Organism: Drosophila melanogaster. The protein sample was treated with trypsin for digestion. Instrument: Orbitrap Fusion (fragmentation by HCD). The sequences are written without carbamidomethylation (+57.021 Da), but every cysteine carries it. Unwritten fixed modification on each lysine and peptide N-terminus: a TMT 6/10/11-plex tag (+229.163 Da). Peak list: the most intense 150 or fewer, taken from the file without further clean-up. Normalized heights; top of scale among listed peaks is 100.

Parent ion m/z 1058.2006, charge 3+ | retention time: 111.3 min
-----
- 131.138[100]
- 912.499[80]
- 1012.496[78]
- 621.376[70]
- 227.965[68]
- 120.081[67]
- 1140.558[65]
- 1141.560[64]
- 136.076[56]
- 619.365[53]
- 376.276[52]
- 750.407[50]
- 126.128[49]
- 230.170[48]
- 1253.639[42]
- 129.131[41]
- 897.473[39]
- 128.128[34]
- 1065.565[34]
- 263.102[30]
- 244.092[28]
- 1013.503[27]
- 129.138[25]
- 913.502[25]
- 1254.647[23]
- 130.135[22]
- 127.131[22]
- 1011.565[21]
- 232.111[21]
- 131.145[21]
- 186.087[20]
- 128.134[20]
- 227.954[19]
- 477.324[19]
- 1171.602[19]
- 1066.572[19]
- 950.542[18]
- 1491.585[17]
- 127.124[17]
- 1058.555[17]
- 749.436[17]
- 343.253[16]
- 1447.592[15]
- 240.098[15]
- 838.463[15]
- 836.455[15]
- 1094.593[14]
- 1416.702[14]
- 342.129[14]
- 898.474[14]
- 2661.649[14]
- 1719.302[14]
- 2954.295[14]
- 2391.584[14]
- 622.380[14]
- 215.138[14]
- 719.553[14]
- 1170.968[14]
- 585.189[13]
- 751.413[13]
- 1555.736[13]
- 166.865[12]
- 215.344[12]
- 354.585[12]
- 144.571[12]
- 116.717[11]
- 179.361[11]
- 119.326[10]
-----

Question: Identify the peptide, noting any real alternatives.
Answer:
  LFEMFDQLYTLADGQCVYQGSTK, probability 99%

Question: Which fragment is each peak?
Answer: 120.081: immonium F; 126.128: reporter; 127.124: reporter; 127.131: reporter; 128.128: reporter; 128.134: reporter; 129.131: reporter; 129.138: reporter; 130.135: reporter; 131.138: reporter; 131.145: reporter; 136.076: immonium Y; 186.087: internal-GQ; 215.138: internal-TL; 230.170: intact tag; 244.092: internal-DQ; 263.102: internal-FD; 343.253: b1; 376.276: y1; 477.324: y2; 619.365: b3; 621.376: y4; 622.380: y4 M+1; 749.436: y5; 750.407: b4; 751.413: b4 M+1; 897.473: b5; 898.474: b5 M+1; 912.499: y6; 913.502: y6 M+1; 1011.565: y7; 1012.496: b6; 1013.503: b6 M+1; 1140.558: b7; 1141.560: b7 M+1; 1171.602: y8; 1253.639: b8; 1254.647: b8 M+1; 1416.702: b9

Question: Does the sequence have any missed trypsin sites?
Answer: None present.